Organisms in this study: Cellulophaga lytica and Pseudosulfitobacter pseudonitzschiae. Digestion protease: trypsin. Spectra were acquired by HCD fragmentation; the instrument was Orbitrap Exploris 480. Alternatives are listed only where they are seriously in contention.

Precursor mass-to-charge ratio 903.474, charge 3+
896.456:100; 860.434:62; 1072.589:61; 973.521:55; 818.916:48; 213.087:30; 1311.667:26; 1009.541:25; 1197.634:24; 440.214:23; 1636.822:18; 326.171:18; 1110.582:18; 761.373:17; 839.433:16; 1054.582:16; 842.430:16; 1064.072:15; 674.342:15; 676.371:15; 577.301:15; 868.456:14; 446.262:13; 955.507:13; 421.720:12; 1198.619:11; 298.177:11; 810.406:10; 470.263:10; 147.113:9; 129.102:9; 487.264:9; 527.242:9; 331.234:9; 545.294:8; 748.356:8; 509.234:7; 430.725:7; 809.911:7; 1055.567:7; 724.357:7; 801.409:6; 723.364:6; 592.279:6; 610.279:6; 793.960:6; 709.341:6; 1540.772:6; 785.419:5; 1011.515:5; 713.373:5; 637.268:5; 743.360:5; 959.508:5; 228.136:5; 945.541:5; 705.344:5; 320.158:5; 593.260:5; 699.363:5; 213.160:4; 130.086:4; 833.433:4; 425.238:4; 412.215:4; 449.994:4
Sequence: TSKDLESVIVPDINSTLGYVMDAIK (prob. 0.99)
PTMs: none
Chemical formula: C119H198N28O41S
Intensity explained: 81%
Backbone bonds with an ion: 17 of 24
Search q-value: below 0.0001
From protein: Uroporphyrinogen decarboxylase (hemE, F0R9P1)
Residues: 102-126
Taxon: Cellulophaga lytica
Measured neutral mass: 2707.400 Da
Stretches of unproven order: T1-L5, P11-I13, A23-I24
Assigned peaks:
| m/z | ion |
|---|---|
| 129.102 | y1-H2O |
| 130.086 | y1-NH3 |
| 147.113 | y1 |
| 213.087 | internal PD |
| 213.160 | internal VI |
| 228.136 | internal IN |
| 326.171 | internal PDI |
| 331.234 | y3 |
| 421.720 | b8-H2O^2+ |
| 425.238 | internal IVPD |
| 430.725 | b8^2+ |
| 440.214 | y8-NH3^2+ |
| 446.262 | y4 |
| 487.264 | b9^2+ |
| 545.294 | b5 |
| 577.301 | y5 |
| 674.342 | b6 |
| 676.371 | y6 |
| 743.360 | b7-H2O |
| 761.373 | b7 |
| 809.911 | y15-H2O^2+ |
| 810.406 | y15-NH3^2+ |
| 818.916 | y15^2+ |
| 839.433 | y7 |
| 842.430 | b8-H2O |
| 860.434 | b8 |
| 868.456 | y16^2+ |
| 896.456 | y8 |
| 955.507 | b9-H2O |
| 973.521 | b9 |
| 1009.541 | y9 |
| 1054.582 | b10-H2O |
| 1055.567 | b10-NH3 |
| 1072.589 | b10 |
| 1110.582 | y10 |
| 1197.634 | y11 |
| 1311.667 | y12 |
| 1636.822 | y15 |